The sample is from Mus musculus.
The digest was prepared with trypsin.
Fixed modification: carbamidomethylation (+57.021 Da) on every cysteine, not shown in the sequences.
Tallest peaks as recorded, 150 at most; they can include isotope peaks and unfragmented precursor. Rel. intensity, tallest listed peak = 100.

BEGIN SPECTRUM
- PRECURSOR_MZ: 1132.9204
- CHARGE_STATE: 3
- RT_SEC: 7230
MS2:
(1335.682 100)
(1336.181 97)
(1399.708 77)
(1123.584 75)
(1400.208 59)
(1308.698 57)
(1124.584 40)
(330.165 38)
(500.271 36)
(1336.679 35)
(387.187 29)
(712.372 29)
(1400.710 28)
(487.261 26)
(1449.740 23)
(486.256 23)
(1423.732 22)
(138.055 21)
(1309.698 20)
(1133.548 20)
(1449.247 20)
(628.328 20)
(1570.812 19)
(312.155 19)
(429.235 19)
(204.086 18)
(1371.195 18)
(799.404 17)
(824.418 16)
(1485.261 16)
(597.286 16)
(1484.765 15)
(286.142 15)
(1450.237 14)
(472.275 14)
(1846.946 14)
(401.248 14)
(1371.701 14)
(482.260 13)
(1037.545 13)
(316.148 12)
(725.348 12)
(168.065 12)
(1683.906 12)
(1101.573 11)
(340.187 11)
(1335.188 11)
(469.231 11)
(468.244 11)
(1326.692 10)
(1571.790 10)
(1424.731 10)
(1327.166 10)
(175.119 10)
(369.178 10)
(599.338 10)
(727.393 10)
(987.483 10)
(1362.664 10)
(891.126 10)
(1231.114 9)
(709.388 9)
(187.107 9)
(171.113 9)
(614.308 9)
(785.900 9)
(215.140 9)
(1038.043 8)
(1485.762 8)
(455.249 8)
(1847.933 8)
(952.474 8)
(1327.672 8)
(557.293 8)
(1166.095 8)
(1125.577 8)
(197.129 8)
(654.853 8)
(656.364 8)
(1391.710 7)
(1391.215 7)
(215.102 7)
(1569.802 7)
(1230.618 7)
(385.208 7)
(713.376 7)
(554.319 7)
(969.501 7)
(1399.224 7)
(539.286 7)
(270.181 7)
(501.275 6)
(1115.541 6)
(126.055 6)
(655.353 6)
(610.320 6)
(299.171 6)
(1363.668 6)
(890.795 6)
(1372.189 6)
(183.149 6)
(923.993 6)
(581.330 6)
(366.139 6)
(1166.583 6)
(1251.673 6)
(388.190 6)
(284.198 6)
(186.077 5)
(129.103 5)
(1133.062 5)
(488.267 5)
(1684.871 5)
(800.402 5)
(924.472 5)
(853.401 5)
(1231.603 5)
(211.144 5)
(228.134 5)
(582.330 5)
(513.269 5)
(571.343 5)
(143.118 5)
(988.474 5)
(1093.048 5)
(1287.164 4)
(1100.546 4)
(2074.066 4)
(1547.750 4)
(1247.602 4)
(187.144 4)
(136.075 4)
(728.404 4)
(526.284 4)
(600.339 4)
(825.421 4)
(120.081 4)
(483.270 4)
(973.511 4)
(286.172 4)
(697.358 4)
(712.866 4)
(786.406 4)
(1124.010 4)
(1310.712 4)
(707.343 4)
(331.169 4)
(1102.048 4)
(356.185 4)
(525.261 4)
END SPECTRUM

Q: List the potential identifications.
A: LTDVAVGAPLEEQGAVYIFN[+0.9840]GKPGGLSPQPSQR (confident)

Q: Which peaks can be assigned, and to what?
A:
y1	175.119
y4	487.261
y6	712.372
y7	799.404
y9	969.501
y11	1123.584
y12	1251.673
y13	1308.698
y13^2	654.853
y14	1423.732
y15	1570.812
y15^2	785.900
y16	1683.906
y17	1846.946
y18^2	973.511
y20	2074.066
y20^2	1037.545
y21^2	1101.573
y22^2	1166.095
y23^2	1230.618
y24^2	1287.164
y25^2	1335.682
y26^2	1371.195
y27^2	1399.708
y28^2	1449.247
y29^2	1484.765
b2	215.140
b3	330.165
b4	429.235
b5	500.271
b6	599.338
b7	656.364
b8	727.393
y9-17	952.474
y21-17^2	1093.048
y25-18^2	1326.692
y25-17^2	1327.166
y27-17^2	1391.215
b2-18	197.129
b3-18	312.155
b5-18	482.260
b6-18	581.330
b8-18	709.388
a2	187.144
a5	472.275
a6	571.343
internal VA-28	143.118
internal VA	171.113
internal PL-28	183.149
internal DV-28	187.107
internal PL	211.144
internal DV	215.102
internal AVG	228.134
internal VAV	270.181
internal DVA	286.142
internal AVGA	299.171
internal TDV	316.148
internal PLE	340.187
internal DVAV	385.208
internal TDVA	387.187
internal PLEE	469.231
internal PLEEQ	597.286
immonium F	120.081
immonium Y	136.075
b3 M+1	331.169
internal TDVA M+1	388.190
y4 M+1	488.267
b5 M+1	501.275
b6 M+1	600.339
y13^2 M+1	655.353
y6 M+1	713.376
y15^2 M+1	786.406
y7 M+1	800.402
y20^2 M+1	1038.043
y11 M+1	1124.584
y23^2 M+1	1231.114
y13 M+1	1309.698
y13 M+2	1310.712
y25-17^2 M+1	1327.672
y25^2 M+1	1336.181
y25^2 M+2	1336.679
y26^2 M+1	1371.701
y27-17^2 M+1	1391.710
y27^2 M+1	1400.208
y27^2 M+2	1400.710
y14 M+1	1424.731
y28^2 M+1	1449.740
y28^2 M+2	1450.237
y29^2 M+1	1485.261
y29^2 M+2	1485.762

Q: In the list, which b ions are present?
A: b2, b3, b4, b5, b6, b7 and b8.

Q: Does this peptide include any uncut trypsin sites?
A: No site was missed.

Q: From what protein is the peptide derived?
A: Integrin alpha-L (Itgal, P24063), residues 534 to 566.

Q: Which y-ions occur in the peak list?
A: y1, y4, y6, y7, y9, y11, y12, y13, y14, y15, y16, y17, y18, y20, y21, y22, y23, y24, y25, y26, y27, y28 and y29.